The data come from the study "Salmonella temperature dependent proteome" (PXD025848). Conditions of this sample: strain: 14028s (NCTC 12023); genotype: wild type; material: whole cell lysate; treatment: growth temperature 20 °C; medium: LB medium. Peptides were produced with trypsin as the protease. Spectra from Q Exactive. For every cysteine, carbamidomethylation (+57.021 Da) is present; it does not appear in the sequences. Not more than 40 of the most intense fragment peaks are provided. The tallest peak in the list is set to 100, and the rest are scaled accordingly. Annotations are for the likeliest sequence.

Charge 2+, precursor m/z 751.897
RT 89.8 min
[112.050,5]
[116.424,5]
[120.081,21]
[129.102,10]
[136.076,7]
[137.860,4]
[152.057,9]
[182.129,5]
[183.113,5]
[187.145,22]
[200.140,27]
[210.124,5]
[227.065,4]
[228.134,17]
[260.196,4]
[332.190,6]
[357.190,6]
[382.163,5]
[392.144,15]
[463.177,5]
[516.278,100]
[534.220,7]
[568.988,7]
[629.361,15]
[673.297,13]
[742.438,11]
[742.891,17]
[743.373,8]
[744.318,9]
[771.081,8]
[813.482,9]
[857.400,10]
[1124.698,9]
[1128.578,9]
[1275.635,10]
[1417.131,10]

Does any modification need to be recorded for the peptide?
None.

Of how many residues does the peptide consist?
It contains 14 residues.

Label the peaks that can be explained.
mz,ion
332.190,y3
516.278,y5
629.361,y6
742.438,y7
813.482,y8
1128.578,y11
1275.635,y12
228.134,b2
129.102,y1-H2O
210.124,b2-H2O
357.190,b3-H2O
744.318,b7-NH3
857.400,b8-NH3
200.140,a2
742.891,precursor-H2O(2+)
743.373,precursor-NH3(2+)
392.144,int(FED)
463.177,int(FEDA)
120.081,immonium F

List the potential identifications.
QVFEDAALIPSGQK [0.99]